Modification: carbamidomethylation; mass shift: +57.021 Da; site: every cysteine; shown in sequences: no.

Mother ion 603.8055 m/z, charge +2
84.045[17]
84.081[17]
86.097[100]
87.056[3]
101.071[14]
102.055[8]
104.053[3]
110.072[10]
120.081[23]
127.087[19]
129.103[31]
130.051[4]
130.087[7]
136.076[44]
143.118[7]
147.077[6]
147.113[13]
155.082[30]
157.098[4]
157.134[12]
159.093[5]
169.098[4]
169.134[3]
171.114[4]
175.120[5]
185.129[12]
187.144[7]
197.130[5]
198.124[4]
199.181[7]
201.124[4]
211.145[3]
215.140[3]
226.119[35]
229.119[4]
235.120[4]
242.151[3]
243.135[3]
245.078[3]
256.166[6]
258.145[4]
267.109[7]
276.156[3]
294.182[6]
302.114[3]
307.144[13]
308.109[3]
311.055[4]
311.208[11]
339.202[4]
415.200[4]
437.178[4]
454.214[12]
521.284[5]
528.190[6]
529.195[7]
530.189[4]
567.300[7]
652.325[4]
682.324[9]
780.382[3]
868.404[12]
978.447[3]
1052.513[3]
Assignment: GPALWDIFCK [90%]
Mods: only the fixed ones
Chemical formula: C57H83N13O14S
Error: +5.1 ppm
Matched intensity: 62%
Measured neutral mass: 1205.596 Da
Order not fixed by the main ion series: G1-P2
Interpreted peaks: 147.113 is y1; 307.144 is y2; 454.214 is y3; 567.300 is y4; 682.324 is y5; 868.404 is y6; 155.082 is b2; 226.119 is b3; 339.202 is b4; 129.103 is y1-H2O; 130.087 is y1-NH3; 127.087 is a2; 198.124 is a3; 311.208 is a4; 157.134 is internal-AL-CO; 169.098 is internal-PA; 185.129 is internal-AL; 201.124 is internal-DI-CO; 229.119 is internal-DI; 302.114 is internal-WD; 308.109 is internal-FC; 415.200 is internal-LWD; 84.081 is immonium K-NH3; 86.097 is immonium L/I; 120.081 is immonium F; 159.093 is immonium W

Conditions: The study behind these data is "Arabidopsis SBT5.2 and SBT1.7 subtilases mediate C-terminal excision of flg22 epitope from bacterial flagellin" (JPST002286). Sample details: organism: Arabidopsis thaliana; strain: Columbia; material: submerged culture medium; genotype: wild type; medium: B5 liquid medium with 1% sucrose; extract: Lys-C/trypsin digest. Digest: trypsin. Recorded with HCD fragmentation (instrument: Q Exactive).